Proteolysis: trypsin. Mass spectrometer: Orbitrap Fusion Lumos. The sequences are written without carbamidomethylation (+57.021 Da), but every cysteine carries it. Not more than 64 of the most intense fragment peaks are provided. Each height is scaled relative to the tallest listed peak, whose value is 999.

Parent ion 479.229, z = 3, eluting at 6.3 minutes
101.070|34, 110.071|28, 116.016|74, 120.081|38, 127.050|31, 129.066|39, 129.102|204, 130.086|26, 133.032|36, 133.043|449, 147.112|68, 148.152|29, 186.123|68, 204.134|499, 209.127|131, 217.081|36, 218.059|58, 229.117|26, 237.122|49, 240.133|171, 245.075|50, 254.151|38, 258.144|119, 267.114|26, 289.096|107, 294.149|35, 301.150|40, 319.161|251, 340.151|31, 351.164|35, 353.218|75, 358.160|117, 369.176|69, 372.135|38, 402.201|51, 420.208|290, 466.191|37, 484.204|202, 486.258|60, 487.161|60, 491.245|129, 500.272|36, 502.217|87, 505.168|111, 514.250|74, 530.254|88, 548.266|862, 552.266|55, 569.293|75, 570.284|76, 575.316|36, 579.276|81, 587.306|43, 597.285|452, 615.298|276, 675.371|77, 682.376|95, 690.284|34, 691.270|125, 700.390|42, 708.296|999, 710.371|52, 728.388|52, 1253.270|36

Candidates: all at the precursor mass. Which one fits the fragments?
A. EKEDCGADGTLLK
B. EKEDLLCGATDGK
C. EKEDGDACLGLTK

B, which is EKEDLLCGATDGK.

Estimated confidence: 99%
Annotation: 101.070 GA-CO internal, 129.066 GA internal, 129.102 y1-H2O, 130.086 y1-NH3, 133.043 imm C(cam), 147.112 y1, 186.123 y2-H2O, 204.134 y2, 217.081 TD internal, 218.059 CG internal, 229.117 DL internal, 237.122 y5-H2O 2+, 240.133 b2-H2O, 245.075 ED internal, 258.144 b2, 289.096 CGA internal, 301.150 y3-H2O, 319.161 y3, 340.151 EDL-H2O internal, 358.160 EDL internal, 369.176 b3-H2O, 402.201 y4-H2O, 420.208 y4, 484.204 b4-H2O, 486.258 KEDL internal, 491.245 y5, 502.217 b4, 530.254 y6-H2O, 548.266 y6, 587.306 a5, 597.285 b5-H2O, 615.298 b5, 690.284 y7-H2O, 691.270 y7-NH3, 700.390 a6, 708.296 y7, 710.371 b6-H2O, 728.388 b6